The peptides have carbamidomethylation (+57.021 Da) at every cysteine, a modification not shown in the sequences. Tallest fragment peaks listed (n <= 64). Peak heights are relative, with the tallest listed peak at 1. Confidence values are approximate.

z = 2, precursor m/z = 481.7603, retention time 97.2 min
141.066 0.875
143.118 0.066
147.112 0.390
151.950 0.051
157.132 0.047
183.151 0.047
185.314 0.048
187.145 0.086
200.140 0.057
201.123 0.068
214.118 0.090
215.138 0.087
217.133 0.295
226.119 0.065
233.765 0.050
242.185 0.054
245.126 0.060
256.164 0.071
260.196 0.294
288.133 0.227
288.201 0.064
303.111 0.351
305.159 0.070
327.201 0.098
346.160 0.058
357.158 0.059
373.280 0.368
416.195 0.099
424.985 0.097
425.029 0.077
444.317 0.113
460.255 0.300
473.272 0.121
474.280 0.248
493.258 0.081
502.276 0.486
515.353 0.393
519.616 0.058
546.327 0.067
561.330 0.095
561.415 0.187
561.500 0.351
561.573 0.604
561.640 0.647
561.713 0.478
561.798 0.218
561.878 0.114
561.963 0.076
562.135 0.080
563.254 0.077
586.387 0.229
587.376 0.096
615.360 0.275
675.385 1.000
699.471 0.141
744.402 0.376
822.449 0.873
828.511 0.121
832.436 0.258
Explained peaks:
147.112 → y(1)+ +K
260.196 → y(2)+ +L
373.280 → y(3)+ +L
444.317 → y(4)+ +A
515.353 → y(5)+ +A
675.385 → y(6)+ +C
822.449 → y(7)+ +F
141.066 → b(1)+ +[+43.0058]-P
288.133 → b(2)+ +F
242.185 → y(2)-H2O+
256.164 → int AAL
303.111 → int CAA
416.195 → int CAAL
Best candidate: [+43.0058]-PFCAALLK [99%]
Modifications: carbamylation on the N-terminus
Calculated monoisotopic mass: 961.5055 Da
Precursor mass error: +0.5 ppm
Bond coverage: 7 of 7
Protein: Cytoskeleton-associated protein 5 (CKAP5, Q14008)
Protein positions: 439-446
Organism: Homo sapiens

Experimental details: organism=Homo sapiens. Sample conditions: strain: NB4; material: cells; medium: RPMI-1640; method: label-free nanoLC-MS/MS, Q Exactive, Top10 HCD. Protease used: trypsin. These are HCD spectra.